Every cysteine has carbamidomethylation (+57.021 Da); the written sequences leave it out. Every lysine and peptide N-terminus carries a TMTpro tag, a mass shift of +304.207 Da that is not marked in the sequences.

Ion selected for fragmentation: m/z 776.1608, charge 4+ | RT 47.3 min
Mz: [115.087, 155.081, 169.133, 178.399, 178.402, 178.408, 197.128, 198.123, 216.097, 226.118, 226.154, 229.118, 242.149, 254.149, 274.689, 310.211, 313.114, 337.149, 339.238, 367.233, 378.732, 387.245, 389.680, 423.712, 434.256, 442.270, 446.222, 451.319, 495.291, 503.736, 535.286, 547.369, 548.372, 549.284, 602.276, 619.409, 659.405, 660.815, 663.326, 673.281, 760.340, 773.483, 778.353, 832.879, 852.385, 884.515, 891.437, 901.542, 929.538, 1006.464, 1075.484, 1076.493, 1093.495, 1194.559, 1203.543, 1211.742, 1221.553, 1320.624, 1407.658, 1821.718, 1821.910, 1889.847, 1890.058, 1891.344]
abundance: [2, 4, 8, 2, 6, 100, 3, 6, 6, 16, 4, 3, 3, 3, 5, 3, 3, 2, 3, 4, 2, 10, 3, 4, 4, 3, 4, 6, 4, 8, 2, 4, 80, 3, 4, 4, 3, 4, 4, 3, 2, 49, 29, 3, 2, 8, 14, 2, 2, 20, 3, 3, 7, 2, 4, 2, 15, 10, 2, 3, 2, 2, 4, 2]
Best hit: EDNDLDSQVSQEGLGPVLQPQPK
Match confidence: confident
Modifications: only the fixed ones; Formula: C121[13C]14H219N31[15N]4O47; Calculated monoisotopic mass: 3100.6174 Da; Error: -1.1 ppm; Intensity explained: 64%; Bonds covered: 14 of 22; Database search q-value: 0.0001; Taxon: Homo sapiens; Residues the ladder does not order: Q11-L18, P20-Q21
Ions assigned: 548.37 -> y_2, 773.48 -> y_4, 778.35 -> b_4, 1006.46 -> b_6, 226.12 -> int. QP, 1221.55 -> b_8, 891.44 -> b_5, 1320.62 -> b_9, 387.25 -> y_4++, 169.13 -> int. PV-CO, 884.52 -> y_5-NH3, 1093.50 -> b_7, 216.10 -> int. SQ, 451.32 -> y_1, 198.12 -> int. QP-CO, 274.69 -> y_2++, 1203.54 -> b_8-H2O, 663.33 -> b_3, 434.26 -> b_1, 155.08 -> int. GP, 367.23 -> int. LGPV, 254.15 -> int. GPV, 229.12 -> int. DL, 659.41 -> y_3-NH3, 549.28 -> b_2, 1076.49 -> b_7-H2O M+1, 242.15 -> int. LQ, 1075.48 -> b_7-H2O, 310.21 -> int. PVL, 197.13 -> int. PV, 1407.66 -> b_10, 901.54 -> y_5, 760.34 -> b_4-H2O, 378.73 -> y_4-NH3++

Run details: The sample was prepared from Homo sapiens. The enzyme used for digestion was trypsin. Recorded with HCD fragmentation (instrument: Orbitrap Fusion Lumos).